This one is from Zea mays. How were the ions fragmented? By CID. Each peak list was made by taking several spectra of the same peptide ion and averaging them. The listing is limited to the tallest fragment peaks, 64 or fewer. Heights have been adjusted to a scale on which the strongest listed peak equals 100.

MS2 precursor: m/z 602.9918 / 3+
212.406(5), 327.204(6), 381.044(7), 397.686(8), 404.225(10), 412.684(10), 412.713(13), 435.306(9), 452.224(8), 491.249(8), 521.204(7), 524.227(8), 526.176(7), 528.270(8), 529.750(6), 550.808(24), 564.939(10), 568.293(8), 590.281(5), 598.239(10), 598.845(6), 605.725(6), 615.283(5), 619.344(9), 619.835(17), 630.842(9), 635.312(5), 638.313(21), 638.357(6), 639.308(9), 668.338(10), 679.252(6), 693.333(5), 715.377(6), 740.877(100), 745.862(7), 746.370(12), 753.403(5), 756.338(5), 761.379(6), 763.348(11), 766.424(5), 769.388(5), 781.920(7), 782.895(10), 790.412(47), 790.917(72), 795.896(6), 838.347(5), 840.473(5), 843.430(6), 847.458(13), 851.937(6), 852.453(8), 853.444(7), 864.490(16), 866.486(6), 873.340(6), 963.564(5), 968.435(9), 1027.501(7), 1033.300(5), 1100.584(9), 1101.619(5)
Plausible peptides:
* NLVGEGHHVLIFSQTR: firm, 99%
Elemental formula: C80H127N25O23 | Intensity explained: 51% | Residues whose order the peaks leave open: N1-L2, G4-G6, T15-R16
Peak labels: y3 = 404.225; y4 = 491.249; y5 = 638.313; y7 = 864.490; y8 = 963.564; y9 = 1100.584; y9^2 = 550.808; y10^2 = 619.344; y13^2 = 740.877; y14^2 = 790.412; b3 = 327.204; b14^2 = 766.424; y7-NH3 = 847.458; y14-NH3^2 = 781.920; y5 13C = 639.308; y14^2 13C = 790.917